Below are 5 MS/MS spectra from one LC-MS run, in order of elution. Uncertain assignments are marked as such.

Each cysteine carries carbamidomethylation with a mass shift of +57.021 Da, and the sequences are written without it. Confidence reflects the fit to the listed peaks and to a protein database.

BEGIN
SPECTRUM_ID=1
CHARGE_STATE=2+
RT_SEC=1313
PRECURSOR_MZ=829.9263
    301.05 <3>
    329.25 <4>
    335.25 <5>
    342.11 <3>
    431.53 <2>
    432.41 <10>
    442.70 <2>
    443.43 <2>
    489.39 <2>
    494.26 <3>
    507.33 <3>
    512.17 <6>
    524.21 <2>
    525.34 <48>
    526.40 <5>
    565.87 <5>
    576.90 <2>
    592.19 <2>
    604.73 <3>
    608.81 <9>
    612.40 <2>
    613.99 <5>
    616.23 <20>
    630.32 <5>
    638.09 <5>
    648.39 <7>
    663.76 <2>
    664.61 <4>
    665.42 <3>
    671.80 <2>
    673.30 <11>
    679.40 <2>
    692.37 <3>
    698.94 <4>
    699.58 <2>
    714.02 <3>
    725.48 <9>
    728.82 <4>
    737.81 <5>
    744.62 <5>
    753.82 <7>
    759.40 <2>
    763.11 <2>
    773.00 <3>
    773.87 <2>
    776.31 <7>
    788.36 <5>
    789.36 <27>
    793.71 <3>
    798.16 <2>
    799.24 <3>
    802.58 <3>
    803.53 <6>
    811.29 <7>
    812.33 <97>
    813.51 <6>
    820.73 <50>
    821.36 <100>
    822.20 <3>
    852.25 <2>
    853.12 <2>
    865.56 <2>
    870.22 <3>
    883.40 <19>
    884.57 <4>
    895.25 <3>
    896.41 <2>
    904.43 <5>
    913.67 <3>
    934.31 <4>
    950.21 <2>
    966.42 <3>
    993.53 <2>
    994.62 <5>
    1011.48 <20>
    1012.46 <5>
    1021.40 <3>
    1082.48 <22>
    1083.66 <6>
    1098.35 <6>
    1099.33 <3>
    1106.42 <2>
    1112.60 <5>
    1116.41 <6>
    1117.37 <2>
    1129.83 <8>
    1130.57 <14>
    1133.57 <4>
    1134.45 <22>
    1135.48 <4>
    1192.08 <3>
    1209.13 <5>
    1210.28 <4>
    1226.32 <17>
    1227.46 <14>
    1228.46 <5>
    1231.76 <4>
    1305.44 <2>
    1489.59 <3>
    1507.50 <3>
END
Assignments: -
Putative IDs: unknown

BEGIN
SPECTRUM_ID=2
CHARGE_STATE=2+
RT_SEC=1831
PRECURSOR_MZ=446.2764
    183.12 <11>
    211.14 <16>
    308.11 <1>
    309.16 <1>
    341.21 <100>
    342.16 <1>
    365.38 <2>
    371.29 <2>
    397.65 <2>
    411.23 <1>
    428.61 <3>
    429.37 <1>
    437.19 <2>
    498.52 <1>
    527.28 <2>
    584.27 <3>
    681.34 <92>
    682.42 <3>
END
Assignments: -
Putative IDs: none found

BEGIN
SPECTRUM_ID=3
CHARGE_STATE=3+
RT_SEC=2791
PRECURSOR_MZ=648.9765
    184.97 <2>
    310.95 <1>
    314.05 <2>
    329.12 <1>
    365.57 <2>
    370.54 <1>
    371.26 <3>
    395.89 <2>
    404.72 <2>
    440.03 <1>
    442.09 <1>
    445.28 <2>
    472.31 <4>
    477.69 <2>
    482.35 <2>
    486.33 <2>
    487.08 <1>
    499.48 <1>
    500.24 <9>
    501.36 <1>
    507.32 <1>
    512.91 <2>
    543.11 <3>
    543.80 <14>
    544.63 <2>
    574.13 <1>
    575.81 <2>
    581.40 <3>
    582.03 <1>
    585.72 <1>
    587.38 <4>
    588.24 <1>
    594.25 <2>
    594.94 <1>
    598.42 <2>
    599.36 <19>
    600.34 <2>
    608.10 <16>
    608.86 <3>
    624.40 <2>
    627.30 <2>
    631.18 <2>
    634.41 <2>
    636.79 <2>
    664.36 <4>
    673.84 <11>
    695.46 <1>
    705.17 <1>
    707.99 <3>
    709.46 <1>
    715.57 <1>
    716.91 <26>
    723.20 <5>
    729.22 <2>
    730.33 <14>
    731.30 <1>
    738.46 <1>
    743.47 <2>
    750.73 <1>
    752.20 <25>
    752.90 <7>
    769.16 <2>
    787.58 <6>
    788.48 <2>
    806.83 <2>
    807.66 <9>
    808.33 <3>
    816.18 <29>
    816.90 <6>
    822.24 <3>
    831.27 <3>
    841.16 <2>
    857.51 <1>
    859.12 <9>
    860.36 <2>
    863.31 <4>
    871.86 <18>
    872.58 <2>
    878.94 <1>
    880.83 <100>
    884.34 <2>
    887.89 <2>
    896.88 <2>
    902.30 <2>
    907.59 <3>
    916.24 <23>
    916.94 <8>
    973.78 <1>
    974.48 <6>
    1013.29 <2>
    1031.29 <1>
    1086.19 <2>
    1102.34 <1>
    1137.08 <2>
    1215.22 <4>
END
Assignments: -
Putative IDs: not identified

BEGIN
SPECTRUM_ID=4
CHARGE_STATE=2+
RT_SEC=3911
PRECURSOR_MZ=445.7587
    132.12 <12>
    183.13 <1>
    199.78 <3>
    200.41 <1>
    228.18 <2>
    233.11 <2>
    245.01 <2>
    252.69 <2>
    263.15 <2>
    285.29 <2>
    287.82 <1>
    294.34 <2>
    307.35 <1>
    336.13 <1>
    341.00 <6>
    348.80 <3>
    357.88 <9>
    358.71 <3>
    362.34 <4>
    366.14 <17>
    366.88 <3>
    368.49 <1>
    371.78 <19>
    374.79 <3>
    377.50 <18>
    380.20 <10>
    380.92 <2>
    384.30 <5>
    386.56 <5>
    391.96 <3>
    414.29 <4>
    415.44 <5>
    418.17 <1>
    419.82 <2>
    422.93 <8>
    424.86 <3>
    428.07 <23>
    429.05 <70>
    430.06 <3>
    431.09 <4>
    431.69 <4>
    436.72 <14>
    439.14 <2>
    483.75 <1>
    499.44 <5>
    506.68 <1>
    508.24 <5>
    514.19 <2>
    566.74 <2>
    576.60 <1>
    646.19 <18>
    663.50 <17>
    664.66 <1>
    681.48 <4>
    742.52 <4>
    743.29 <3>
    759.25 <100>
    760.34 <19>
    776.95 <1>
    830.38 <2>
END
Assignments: -
Putative IDs: no reliable match

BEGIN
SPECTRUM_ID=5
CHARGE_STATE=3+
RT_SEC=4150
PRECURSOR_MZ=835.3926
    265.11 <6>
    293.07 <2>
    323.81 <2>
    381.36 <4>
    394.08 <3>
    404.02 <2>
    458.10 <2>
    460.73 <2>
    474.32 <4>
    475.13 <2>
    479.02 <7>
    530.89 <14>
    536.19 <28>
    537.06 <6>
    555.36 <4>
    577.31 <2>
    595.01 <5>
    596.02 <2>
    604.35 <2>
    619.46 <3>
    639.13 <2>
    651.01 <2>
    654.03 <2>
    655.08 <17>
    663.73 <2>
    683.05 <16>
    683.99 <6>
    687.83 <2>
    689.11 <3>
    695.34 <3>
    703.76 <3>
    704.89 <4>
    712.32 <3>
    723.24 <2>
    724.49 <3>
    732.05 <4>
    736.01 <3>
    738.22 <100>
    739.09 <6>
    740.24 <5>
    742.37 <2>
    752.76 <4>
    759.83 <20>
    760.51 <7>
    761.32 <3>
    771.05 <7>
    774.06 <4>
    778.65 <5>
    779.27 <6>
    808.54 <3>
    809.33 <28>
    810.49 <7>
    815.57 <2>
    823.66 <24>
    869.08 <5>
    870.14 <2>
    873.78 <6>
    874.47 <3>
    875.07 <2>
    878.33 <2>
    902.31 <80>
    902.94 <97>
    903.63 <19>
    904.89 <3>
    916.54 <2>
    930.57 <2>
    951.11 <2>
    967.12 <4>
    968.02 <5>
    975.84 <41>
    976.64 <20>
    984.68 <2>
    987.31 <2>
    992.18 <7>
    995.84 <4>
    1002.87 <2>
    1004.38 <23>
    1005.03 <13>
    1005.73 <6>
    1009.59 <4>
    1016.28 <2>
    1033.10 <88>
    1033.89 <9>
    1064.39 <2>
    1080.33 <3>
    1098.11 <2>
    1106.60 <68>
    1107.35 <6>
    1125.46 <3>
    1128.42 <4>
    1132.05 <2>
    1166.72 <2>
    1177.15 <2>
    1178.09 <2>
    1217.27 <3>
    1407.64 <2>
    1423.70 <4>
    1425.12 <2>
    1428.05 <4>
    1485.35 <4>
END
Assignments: 604.35 -> y5 | 530.89 -> y9^2+ | 695.34 -> y12^2+ +SIE | 759.83 -> y13^2+ +E | 809.33 -> y14^2+ +V | 902.94 -> y16^2+ +GE | 975.84 -> y17^2+ +F | 1004.38 -> y18^2+ +G | 1033.10 -> y19^2+ +G | 1106.60 -> y20^2+ +F | 738.22 -> y20^3+ | 293.07 -> b2 +EY | 536.19 -> b5-18 | 265.11 -> a2 | 683.05 -> y19-18^3+ or b6-18 | 537.06 -> b5-18 isotope
Putative IDs:
1. EYFGGFGEVESIELPMDNKTNK [90%]
Cleavages seen: 10 of 21
Source protein: Heterogeneous nuclear ribonucleoprotein D0 (HNRNPD, Q14103)
Position in protein: 200-221
Residues whose order the peaks leave open: E1-Y2, G7-E8, S11-E13, L14-D17, N18-K22

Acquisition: The sample comes from Homo sapiens. Sample details: material: cultured cells; health: colorectal cancer; mixed cell lines: SW480 (non-metastatic) and SW620 (metastatic). The digestion used trypsin. Acquired on LTQ Orbitrap Velos. Fragments were measured at unit resolution, so match them within 0.5 m/z.